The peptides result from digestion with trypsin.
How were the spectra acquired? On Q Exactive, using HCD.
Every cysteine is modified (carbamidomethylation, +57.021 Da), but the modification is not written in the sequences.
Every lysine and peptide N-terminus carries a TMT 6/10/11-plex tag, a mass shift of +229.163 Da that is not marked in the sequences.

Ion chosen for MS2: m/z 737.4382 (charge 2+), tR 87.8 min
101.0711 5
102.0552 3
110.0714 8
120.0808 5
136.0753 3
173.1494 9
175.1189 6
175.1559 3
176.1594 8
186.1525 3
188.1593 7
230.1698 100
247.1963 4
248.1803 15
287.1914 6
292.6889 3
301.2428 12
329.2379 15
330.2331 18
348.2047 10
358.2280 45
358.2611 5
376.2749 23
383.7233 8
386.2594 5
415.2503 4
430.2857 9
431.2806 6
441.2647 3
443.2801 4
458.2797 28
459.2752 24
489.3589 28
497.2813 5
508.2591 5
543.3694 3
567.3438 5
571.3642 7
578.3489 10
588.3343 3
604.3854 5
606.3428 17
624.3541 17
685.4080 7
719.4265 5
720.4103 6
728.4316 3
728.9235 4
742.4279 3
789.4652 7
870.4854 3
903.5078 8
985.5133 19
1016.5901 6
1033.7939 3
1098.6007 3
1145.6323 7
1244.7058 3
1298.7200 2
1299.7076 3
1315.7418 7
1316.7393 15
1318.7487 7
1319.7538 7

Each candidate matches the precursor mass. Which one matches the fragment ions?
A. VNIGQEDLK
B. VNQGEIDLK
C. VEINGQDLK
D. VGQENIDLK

Chosen: C (VEINGQDLK). Number of matched b and y ions: 9 for A, 9 for B, 15 for C and 9 for D.

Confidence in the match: 0.99
Labelled peaks:
m/z 376.2749: y1
m/z 489.3589: y2
m/z 604.3854: y3
m/z 789.4652: y5
m/z 903.5078: y6
m/z 1016.5901: y7
m/z 1145.6323: y8
m/z 329.2379: b1
m/z 458.2797: b2
m/z 571.3642: b3
m/z 685.4080: b4
m/z 742.4279: b5
m/z 870.4854: b6
m/z 985.5133: b7
m/z 1098.6007: b8
m/z 301.2428: a1
m/z 430.2857: a2
m/z 543.3694: a3
m/z 728.4316: precursor-H2O²⁺
m/z 728.9235: precursor-NH3²⁺
m/z 101.0711: Imm-Q
m/z 102.0552: Imm-E
m/z 230.1698: tag ion